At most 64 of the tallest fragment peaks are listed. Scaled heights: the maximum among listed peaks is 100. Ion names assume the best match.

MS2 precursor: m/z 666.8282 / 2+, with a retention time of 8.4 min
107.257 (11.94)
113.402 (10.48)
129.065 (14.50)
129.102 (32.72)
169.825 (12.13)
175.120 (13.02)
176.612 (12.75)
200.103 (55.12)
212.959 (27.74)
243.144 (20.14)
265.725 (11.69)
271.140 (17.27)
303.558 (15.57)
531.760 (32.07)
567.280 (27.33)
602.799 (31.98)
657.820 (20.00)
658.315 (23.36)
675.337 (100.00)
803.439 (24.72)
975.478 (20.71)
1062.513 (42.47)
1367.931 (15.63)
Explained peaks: 129.065 b2 | 175.120 y1 | 200.103 b3 | 243.144 a4 | 271.140 b4 | 531.760 y11²⁺ | 567.280 y12²⁺ | 602.799 y13²⁺ | 657.820 p-H2O²⁺ | 658.315 b8 | 675.337 y7 | 803.439 y8 | 975.478 y10 | 1062.513 y11
Plausible peptides:
1. GAAASGDKPSASTGR	high
Modifications: none; Monoisotopic mass: 1331.6430 Da; Share of listed intensity explained: 75%; Bond coverage: 7 of 14; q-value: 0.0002; Measured neutral mass: 1331.642 Da

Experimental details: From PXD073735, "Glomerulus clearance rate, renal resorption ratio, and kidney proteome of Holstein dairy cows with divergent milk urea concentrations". Taxon: Bos taurus. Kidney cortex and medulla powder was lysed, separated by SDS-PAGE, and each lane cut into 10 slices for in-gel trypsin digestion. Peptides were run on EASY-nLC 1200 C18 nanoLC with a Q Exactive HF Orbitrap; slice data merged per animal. Sample details: strain: German Holstein; material: kidney cortex and medulla; medium: total mixed ration, 15% crude protein. Proteolytic enzyme: trypsin. Which instrument? Q Exactive HF.